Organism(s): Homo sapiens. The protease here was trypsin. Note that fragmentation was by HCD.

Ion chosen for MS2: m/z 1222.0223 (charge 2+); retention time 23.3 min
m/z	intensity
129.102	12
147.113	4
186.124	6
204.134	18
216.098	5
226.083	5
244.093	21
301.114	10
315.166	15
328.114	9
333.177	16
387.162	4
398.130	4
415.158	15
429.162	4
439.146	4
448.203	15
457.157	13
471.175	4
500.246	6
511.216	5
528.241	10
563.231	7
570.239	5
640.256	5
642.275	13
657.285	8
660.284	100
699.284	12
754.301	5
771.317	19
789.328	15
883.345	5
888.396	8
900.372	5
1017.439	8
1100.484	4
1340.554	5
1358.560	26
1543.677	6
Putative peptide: NEGNLENEGKPEDEVEPDDEGK [99%]
Molecular formula: C98H151N27O46
Theoretical neutral mass: 2442.0307 Da
Error: -0.2 ppm
Explained intensity: 94%
Precursor neutral mass: 2442.030 Da
Order not shown by the fragments: N1-E2, N7-E8, G9-K10, P11-D13
Identified fragments: 147.11: y1 +K; 204.13: y2 +G; 333.18: y3 +E; 448.20: y4 +D; 563.23: y5 +D; 660.28: y6 +P; 789.33: y7 +E; 888.40: y8 +V; 1017.44: y9 +E; 1358.56: y12 +PED; 1543.68: y14 +GK; 1100.48: y20++; 244.09: b2 +NE; 301.11: b3 +G; 415.16: b4 +N; 528.24: b5 +L; 657.29: b6 +E; 900.37: b8 +NE; 129.10: y1-H2O; 186.12: y2-H2O; 315.17: y3-H2O; 642.28: y6-H2O; 1340.55: y12-H2O; 226.08: b2-H2O; 398.13: b4-NH3; 511.22: b5-NH3; 640.26: b6-NH3; 754.30: b7-NH3; 883.35: b8-NH3; 216.10: a2; 387.16: a4; 500.25: a5; 328.11: int(PDD); 457.16: int(EPDD); 471.18: int(PEDE); 570.24: int(PEDEV); 699.28: int(PEDEVE)